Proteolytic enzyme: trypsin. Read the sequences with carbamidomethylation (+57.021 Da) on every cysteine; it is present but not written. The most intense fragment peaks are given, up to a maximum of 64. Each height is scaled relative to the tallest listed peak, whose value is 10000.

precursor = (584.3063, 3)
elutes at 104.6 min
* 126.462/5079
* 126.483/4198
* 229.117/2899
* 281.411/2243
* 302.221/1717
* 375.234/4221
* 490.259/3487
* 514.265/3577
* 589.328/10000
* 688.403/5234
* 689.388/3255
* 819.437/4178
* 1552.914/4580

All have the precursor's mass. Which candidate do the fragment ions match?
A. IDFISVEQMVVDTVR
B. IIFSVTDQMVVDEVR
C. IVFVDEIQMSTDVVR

A fits best. The counts of b and y ions that match are 5 for A, 0 for B and 1 for C.

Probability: 90%
Fragment annotation: 589.328: y5 | 375.234: y3 | 819.437: y7 | 490.259: y4 | 229.117: b2